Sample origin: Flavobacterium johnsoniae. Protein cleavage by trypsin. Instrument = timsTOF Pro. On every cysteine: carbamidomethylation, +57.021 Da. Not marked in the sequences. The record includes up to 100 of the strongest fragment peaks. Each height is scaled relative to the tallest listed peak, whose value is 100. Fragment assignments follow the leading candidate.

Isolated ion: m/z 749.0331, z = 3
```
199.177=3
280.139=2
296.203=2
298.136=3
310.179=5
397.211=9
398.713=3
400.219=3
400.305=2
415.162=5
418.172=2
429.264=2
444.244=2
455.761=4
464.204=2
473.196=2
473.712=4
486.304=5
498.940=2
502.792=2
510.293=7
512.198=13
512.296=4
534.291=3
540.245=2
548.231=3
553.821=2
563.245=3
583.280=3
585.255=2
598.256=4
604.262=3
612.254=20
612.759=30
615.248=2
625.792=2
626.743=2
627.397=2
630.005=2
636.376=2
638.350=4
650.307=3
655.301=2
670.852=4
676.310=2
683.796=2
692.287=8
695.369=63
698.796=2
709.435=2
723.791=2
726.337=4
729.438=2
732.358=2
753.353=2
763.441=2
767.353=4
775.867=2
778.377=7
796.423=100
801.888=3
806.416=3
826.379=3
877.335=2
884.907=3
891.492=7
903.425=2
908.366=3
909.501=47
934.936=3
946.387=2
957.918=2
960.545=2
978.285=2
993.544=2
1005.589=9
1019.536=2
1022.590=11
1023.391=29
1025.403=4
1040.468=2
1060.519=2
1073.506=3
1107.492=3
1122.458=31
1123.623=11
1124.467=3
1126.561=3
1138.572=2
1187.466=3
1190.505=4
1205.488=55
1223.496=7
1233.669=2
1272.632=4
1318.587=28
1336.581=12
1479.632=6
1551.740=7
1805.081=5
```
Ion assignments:
- 310.179: y2 +YK
- 397.211: y3 +S
- 510.293: y4 +I
- 638.350: y5 +Q
- 695.369: y6 +G
- 796.423: y7 +T
- 398.713: y7++
- 909.501: y8 +L
- 1022.590: y9 +L
- 1123.623: y10 +T
- 563.245: b4
- 692.287: b5 +E
- 908.366: b7 +TD
- 1023.391: b8 +D
- 512.198: b8++
- 1122.458: b9 +V
- 1223.496: b10 +T
- 612.254: b10++
- 1336.581: b11 +L
- 775.867: b13++ +LT
- 891.492: y8-H2O
- 502.792: y9-H2O++
- 1205.488: b10-H2O
- 1318.587: b11-H2O
- 400.219: int LTGQ
Putative peptide: FMHFETDDVTLLTGQISYK
How sure: 0.99
Elemental formula: C102H153N23O32S; Mass error: +0.1 ppm; Bonds covered: 13 of 18; Source protein: YaiO beta-barrel domain-containing protein (Fjoh_3923, A5FCY8); Position in protein: 279-297; Taxon: Flavobacterium johnsoniae; Order not shown by the fragments: F1-F4, T6-D7, Y18-K19